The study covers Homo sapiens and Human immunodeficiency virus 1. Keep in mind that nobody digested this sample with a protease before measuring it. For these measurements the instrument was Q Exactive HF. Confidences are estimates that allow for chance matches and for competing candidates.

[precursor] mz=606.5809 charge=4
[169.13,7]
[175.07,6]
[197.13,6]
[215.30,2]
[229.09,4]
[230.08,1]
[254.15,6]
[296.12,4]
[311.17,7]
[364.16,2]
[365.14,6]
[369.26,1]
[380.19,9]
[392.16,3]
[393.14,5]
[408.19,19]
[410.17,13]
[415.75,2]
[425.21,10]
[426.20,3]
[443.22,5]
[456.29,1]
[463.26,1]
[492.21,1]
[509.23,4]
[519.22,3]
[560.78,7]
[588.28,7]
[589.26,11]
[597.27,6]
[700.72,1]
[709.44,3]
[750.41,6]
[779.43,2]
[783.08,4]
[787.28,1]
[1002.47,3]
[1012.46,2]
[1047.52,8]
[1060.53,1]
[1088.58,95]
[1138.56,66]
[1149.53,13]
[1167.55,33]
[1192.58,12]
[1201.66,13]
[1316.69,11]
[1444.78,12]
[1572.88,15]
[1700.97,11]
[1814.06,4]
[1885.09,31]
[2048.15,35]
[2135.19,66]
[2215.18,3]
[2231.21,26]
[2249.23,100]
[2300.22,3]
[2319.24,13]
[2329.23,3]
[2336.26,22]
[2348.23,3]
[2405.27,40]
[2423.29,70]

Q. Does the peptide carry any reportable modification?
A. Negative.

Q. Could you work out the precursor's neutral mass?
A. Multiplying (m/z − 1.00728) by 4 gives a neutral mass of 2422.294 Da.

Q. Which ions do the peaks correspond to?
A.
415.75  y7(2+)
1201.66  y10 +ELE
1316.69  y11 +D
1444.78  y12 +K
1572.88  y13 +K
1700.97  y14 +K
1814.06  y15 +I
1885.09  y16 +A
2336.26  y20
779.43  y20(3+)
175.07  b2 +SS
2319.24  y20-NH3
2423.29  precursor
365.14  int. NSY

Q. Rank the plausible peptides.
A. SSNSYAIKKKDELERVAKSNR
Confidence in the match: secure, 99%
Alternatives: nothing close